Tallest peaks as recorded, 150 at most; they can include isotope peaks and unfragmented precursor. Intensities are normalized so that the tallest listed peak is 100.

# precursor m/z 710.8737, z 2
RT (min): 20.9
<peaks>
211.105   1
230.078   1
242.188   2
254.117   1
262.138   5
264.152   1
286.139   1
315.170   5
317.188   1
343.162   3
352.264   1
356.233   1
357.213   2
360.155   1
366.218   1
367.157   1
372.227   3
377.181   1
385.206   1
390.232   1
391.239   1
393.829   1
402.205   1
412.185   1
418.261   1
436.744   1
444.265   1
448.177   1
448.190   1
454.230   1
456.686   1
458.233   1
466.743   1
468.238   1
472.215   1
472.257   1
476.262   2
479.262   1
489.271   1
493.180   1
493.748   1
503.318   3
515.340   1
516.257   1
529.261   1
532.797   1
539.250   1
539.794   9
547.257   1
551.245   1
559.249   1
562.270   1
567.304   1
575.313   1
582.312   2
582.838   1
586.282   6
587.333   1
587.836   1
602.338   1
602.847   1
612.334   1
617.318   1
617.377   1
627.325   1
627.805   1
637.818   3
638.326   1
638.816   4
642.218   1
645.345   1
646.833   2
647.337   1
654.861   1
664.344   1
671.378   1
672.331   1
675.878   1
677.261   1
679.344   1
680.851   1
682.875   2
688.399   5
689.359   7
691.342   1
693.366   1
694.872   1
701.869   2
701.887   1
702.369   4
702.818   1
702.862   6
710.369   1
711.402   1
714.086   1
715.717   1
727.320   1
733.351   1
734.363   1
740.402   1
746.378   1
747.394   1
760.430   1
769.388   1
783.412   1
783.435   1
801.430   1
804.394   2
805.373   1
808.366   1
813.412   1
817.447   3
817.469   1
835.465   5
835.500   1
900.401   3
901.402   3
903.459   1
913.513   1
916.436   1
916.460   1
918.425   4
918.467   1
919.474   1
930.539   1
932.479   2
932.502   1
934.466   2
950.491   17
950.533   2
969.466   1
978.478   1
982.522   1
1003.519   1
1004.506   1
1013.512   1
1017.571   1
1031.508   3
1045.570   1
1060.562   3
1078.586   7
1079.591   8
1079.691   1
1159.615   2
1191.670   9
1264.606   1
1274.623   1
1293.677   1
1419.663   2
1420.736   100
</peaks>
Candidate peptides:
  GGDIKDFANLKDK [very high]
Chemical formula: C62H101N17O21
Precursor mass error: -2.1 ppm
Share of listed intensity explained: 65%
Cleavages seen: 10 of 12
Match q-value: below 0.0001
Organism: Escherichia coli
Neutral mass: 1419.733 Da
Residues the ladder does not order: G1-D3
Assignments:
262.14: y2
390.23: y3
503.32: y4
688.40: y6
835.47: y7
950.49: y8
1078.59: y9
539.79: y9^2
1191.67: y10
230.08: b3
343.16: b4
586.28: b6
733.35: b7
804.39: b8
918.43: b9
1031.51: b10
516.26: b10^2
1159.62: b11
1274.62: b12
637.82: b12^2
372.23: y3-H2O
671.38: y6-NH3
817.45: y7-H2O
932.48: y8-H2O
466.74: y8-H2O^2
1060.56: y9-H2O
587.33: y10-H2O^2
645.35: y11-NH3^2
454.23: b5-NH3
900.40: b9-H2O
1013.51: b10-H2O
1003.52: a10
701.87: precursor-H2O^2
702.37: precursor-NH3^2
1420.74: precursor
286.14: internal GDI
357.21: internal DIK
587.84: y10-H2O^2 isotope
901.40: b9-H2O isotope
1079.59: y9 isotope

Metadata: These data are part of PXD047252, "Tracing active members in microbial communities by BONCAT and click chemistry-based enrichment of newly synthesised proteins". Species in the dataset: Saccharomyces cerevisiae and Escherichia coli str. K-12 substr. W3110. The study develops a workflow to enrich newly synthesised proteins labelled by BONCAT (azidohomoalanine) using click chemistry and streptavidin affinity capture for metaproteomics. It was tested on a mixture of AHA-labelled E. coli shifted from glucose to lactose and unlabelled yeast. It was then applied to a laboratory biogas reactor community shifted from glucose to ethanol. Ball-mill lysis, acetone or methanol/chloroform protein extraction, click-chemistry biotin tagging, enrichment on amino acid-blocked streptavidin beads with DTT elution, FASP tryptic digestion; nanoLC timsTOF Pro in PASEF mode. Recorded for this sample: extract: newly synthesised protein eluate (amino acid-blocked streptavidin beads). Peptides were generated by digestion with trypsin. The instrument used was Bruker Daltonics timsTOF series.